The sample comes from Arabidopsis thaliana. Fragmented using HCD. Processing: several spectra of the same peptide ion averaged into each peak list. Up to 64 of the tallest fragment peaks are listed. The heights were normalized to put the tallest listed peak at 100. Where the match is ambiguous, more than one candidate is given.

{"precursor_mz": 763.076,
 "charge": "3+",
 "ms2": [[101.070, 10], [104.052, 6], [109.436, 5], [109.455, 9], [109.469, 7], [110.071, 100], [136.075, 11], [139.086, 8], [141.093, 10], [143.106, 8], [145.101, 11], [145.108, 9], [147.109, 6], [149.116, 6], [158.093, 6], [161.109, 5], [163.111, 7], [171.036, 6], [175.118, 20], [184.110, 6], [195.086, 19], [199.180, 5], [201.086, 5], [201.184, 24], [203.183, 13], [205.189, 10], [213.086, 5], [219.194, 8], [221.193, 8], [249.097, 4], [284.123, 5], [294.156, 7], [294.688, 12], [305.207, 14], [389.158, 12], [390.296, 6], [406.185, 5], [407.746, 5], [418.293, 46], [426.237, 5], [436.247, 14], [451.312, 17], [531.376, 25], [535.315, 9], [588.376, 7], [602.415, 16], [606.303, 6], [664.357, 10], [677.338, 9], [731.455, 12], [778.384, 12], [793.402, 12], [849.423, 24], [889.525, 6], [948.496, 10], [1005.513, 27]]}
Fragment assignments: 101.07 -> Q immonium; 110.07 -> H immonium; 158.09 -> y1-NH3; 175.12 -> y1; 195.09 -> y3-NH3²⁺; 201.09 -> int(AE); 294.16 -> int(HGV); 305.21 -> intact tag; 389.16 -> y3-NH3; 390.30 -> a1; 406.19 -> y3; 418.29 -> b1; 531.38 -> b2; 602.42 -> b3; 606.30 -> y5; 677.34 -> y6; 731.46 -> b4; 778.38 -> y7; 849.42 -> y8; 889.53 -> b6; 948.50 -> y9; 1005.51 -> y10
Best candidate: [+304.2054]-IIAETGAGQHGVATATVC[+57.0215]AR - almost certain
Intensity explained: 58%
Cleavages seen: 13 of 19